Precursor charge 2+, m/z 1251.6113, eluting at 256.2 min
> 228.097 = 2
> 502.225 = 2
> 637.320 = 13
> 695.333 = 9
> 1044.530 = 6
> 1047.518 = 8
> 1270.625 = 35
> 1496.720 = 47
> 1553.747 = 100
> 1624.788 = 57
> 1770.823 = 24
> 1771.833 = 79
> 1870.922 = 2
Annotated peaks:
637.320	y5+
1044.530	y8+ +FFI
1270.625	y10+ +PE
1496.720	y12+ +PE
1553.747	y13+ +G
1624.788	y14+ +A
1771.833	y15+ +F
1870.922	y16+ +V
228.097	b3-H2O+
Assignment: STGIGDTVFAGPEPEFFIFDEVK, 0.45; or STGLGDTVFAGPEPEFFIFDEVK, 0.45
Leucine and isoleucine cannot be told apart here.

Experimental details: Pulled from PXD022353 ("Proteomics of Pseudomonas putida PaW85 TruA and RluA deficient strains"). Source species: Pseudomonas putida KT2440. Recorded for this sample: strain: PaW85 (KT2440 isogenic); material: whole cells; genotype: rluA deletion; medium: M9 glucose + casamino acids; time: mid-log phase. Enzymatic digestion was performed using trypsin. Spectra from LTQ Orbitrap XL.